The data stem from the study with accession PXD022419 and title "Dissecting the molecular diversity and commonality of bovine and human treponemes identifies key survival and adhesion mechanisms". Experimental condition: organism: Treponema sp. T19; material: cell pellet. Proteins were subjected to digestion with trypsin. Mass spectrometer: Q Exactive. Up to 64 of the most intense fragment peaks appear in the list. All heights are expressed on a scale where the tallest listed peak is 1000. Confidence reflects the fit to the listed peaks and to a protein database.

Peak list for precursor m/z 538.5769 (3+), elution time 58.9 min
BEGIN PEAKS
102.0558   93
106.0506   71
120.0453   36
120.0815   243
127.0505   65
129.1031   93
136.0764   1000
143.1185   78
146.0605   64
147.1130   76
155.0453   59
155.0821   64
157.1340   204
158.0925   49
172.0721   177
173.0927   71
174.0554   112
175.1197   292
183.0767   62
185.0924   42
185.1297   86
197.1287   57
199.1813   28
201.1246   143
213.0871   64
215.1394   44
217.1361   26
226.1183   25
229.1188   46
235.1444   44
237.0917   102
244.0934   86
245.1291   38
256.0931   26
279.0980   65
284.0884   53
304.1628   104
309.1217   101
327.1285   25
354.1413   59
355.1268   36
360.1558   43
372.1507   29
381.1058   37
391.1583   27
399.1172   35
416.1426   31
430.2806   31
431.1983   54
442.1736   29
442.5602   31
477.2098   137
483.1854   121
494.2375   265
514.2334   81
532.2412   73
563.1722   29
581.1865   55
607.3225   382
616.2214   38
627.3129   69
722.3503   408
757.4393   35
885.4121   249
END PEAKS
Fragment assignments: 102.0558 -> a(1); 136.0764 -> immonium Y; 158.0925 -> y(1)-NH3; 172.0721 -> internal GN; 173.0927 -> a(2); 175.1197 -> y(1); 183.0767 -> b(2)-H2O; 201.1246 -> internal DI-CO; 229.1188 -> internal DI; 244.0934 -> internal NE; 279.0980 -> internal YD; 304.1628 -> y(2); 354.1413 -> b(4)-H2O; 355.1268 -> b(4)-NH3; 372.1507 -> b(4); 416.1426 -> internal GNED; 477.2098 -> y(3)-NH3; 483.1854 -> b(5)-H2O; 494.2375 -> y(3); 607.3225 -> y(4); 616.2214 -> b(6); 722.3503 -> y(5); 885.4121 -> y(6)
Sequence: EAGNEDIYDIW[+3.9949]ER 0.90
PTMs: oxidation to kynurenine on W11
Formula: C69H100N18O27
Calculated mass: 1612.7005 Da
Mass error: +5.2 ppm
Cleavages seen: 8 of 12
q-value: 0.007
Source protein: Transcription elongation factor GreA (greA, A0AA87NKW6)
Order taken from the database: E1-N4, E5-D6